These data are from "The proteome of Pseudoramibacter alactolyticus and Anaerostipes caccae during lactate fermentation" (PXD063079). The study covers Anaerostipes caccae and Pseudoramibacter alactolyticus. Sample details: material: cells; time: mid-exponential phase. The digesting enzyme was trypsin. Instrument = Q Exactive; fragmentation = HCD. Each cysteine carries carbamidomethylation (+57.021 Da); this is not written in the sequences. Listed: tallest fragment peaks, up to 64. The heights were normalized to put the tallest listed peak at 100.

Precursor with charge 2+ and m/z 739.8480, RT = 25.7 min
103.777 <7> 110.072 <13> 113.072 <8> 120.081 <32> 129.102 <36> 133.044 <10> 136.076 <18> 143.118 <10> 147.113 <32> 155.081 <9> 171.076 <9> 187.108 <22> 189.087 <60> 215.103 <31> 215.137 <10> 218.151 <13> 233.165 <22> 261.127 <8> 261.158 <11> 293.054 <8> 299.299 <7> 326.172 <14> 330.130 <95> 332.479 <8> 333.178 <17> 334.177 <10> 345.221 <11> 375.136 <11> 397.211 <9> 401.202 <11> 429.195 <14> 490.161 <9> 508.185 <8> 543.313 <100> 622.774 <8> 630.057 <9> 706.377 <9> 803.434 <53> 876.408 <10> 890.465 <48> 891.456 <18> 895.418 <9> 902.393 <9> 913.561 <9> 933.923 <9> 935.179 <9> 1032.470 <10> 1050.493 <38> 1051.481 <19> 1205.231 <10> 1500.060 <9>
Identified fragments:
- 147.113: y1
- 218.151: y2
- 333.178: y3
- 543.313: y5
- 706.377: y6
- 803.434: y7
- 890.465: y8
- 1050.493: y9
- 215.103: b2
- 330.130: b3
- 429.195: b4
- 129.102: y1-H2O
- 187.108: a2
- 401.202: a4
- 326.172: int. PID
- 375.136: int. DVC
- 397.211: int. PIDA
- 490.161: int. DDVC
- 508.185: int. CSPY
- 133.044: immonium C(cam)
- 136.076: immonium Y
Likeliest peptide: VDDVCSPYPIDAK
Conf.: very high, 99%
Mods: only the fixed ones
Molecular formula: C64H99N15O23S
Calculated monoisotopic mass: 1477.6759 Da
Backbone bonds with an ion: 10 of 12
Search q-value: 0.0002
Neutral mass: 1477.681 Da
Order not shown by the fragments: V1-D2, P9-I10